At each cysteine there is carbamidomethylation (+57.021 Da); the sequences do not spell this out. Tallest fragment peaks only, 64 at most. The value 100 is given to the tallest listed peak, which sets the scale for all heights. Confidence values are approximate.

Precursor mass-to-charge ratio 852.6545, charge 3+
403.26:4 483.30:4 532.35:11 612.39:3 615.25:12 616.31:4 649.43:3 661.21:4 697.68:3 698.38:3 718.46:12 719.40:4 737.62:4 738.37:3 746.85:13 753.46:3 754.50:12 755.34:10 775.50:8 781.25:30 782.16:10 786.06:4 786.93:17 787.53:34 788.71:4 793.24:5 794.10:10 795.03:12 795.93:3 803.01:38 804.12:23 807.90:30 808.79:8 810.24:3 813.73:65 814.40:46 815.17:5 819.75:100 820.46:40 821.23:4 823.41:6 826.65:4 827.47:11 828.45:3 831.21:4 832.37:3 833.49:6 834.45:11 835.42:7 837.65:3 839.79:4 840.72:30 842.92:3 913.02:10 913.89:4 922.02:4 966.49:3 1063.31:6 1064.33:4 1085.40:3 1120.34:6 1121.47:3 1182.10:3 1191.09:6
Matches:
1. S[Phospho]SDPDLSVNSDQESGVEDLS[Phospho]CR [15%]
2. SSDPDLS[Phospho]VNSDQES[Phospho]GVEDLSCR [15%]
3. SSDPDLS[Phospho]VNSDQESGVEDLS[Phospho]CR [10%]
4. SS[Phospho]DPDLSVNSDQESGVEDLS[Phospho]CR [10%]
Fragment assignments for the leading candidate: 615.25 = y4, 781.25 = y13^2, 819.75 = p-H3PO4^3

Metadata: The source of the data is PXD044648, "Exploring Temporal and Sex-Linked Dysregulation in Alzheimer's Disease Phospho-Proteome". This one is from Mus musculus. Sample details: material: hippocampus; time: 9 months of age; extract: TiO2-enriched phosphopeptides. The proteins underwent trypsin digestion. For these measurements the instrument was LTQ Orbitrap Elite and fragmentation was done by CID. Fragment tolerance: 0.5 m/z.